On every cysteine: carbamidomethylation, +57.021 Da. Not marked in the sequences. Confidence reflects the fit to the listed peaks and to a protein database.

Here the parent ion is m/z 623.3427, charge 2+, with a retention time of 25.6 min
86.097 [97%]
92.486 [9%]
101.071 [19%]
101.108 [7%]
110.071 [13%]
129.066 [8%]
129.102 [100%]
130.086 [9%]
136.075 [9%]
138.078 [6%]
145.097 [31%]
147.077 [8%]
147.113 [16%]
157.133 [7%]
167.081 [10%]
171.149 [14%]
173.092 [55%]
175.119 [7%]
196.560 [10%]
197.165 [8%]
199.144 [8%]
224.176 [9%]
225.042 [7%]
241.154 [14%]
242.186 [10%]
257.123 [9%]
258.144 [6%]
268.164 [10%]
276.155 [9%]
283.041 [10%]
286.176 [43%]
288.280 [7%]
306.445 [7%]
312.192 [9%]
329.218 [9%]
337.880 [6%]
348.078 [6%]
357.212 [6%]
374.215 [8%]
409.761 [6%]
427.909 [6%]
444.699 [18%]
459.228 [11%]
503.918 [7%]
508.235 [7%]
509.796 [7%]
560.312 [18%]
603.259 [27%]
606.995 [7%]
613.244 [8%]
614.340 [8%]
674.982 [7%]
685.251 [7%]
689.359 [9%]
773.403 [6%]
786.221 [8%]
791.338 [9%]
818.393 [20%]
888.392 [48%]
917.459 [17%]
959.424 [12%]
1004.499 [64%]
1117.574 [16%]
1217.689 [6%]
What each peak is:
175.119	y1
374.215	y3
560.312	y5
689.359	y6
818.393	y7
917.459	y8
1004.499	y9
1117.574	y10
242.186	b2
329.218	b3
773.403	b7
224.176	b2-H2O
312.192	b3-NH3
101.108	a1
614.340	precursor-H2O^2
258.144	int. SVA
86.097	Imm-L/I
101.071	Imm-Q
Ranked matches:
1. KLSVEESVAQR	high
Chemical formula: C52H92N16O19; Theoretical neutral mass: 1244.6725 Da; Precursor error: -1.3 ppm; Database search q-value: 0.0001; From protein: Epiplakin 1 (EPPK1, A0A671YTV5); Taxon: Sparus aurata; Observed mass: 1244.671 Da
Probable co-eluting peptide: TAIAPSTPDDEK [z=2] - y1 147.113, b2 173.092, y2 276.155, b3 286.176, b4 357.212, y5 603.259, y7 791.338, y8 888.392, y9 959.424

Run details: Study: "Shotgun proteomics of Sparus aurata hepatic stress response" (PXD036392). Species: Sparus aurata. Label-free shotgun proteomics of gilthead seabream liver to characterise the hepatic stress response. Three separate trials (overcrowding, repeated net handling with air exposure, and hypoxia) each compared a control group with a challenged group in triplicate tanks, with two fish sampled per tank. Conditions of this sample: material: liver; trial: net handling; time: 45 days. Proteins were subjected to digestion with trypsin. Acquisition was done on Q Exactive.